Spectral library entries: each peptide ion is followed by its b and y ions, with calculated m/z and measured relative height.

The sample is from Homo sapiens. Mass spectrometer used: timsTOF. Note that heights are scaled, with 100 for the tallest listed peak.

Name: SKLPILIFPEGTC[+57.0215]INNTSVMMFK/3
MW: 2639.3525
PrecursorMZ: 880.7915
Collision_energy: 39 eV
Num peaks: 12
329.2183 86 b3
425.2217 42 y3
539.3552 92 b5
556.2622 66 y4
652.4392 47 b6
742.3626 70 y6
751.8436 52 y13^2
765.5233 88 b7
864.8913 90 y15^2
912.5917 92 b8
938.4255 100 y16^2
1108.0516 96 y19^2

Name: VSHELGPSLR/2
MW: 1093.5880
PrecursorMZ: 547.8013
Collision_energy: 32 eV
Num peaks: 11
324.1666 62 b3
453.2092 57 b4
472.2878 40 y4
529.3093 76 y5
566.2933 26 b5
623.3148 20 b6
642.3933 86 y6
771.4359 100 y7
807.3995 15 b8
908.4948 37 y8
995.5269 27 y9

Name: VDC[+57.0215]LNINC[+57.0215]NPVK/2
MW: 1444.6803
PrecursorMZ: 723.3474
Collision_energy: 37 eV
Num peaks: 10
343.2340 92 y3
375.1333 67 b3
457.2769 74 y4
602.2603 26 b5
617.3076 25 y5
731.3505 100 y6
844.4346 39 y7
958.4775 31 y8
1071.5615 44 y9
1231.5922 45 y10

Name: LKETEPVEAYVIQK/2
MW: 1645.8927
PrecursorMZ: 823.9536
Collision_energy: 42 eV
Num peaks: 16
275.1714 94 y2
371.2289 57 b3
388.2554 100 y3
472.2766 48 b4
487.3239 79 y4
601.3192 73 b5
650.3872 68 y5
698.3719 60 b6
721.4243 51 y6
797.4404 51 b7
850.4669 45 y7
997.5201 69 b9
1046.5881 22 y9
1160.5834 42 b10
1276.6783 28 y11
1405.7209 58 y12

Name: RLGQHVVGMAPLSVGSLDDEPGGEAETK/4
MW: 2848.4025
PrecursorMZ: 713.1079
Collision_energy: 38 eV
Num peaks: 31
346.2036 40 b6^2
394.6929 38 y8^2
395.7378 56 b7^2
424.2485 33 b8^2
448.2402 33 y4
489.7687 43 b9^2
525.2873 72 b10^2
573.8137 37 b11^2
577.2828 23 y5
592.3314 26 b5
630.3557 42 b12^2
630.7831 32 y12^2
634.3043 44 y6
673.8717 44 b13^2
674.2991 17 y13^2
691.3257 25 y7
691.3998 29 b6
751.9166 28 b15^2
788.3785 100 y8
790.4683 27 b7
847.4897 5 b8
917.4211 18 y9
967.0016 25 b19^2
1031.5229 32 b20^2
1032.4480 23 y10
1049.5673 40 b10
1137.0708 28 b23^2
1147.4750 26 y11
1347.5911 21 y13
1404.6125 22 y14
1445.8046 22 b14

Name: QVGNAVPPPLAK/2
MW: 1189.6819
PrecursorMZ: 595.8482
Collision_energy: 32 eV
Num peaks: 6
428.2867 100 y4
525.3395 29 y5
569.3042 53 b6
622.3923 86 y6
792.4978 53 y8
963.5622 43 y10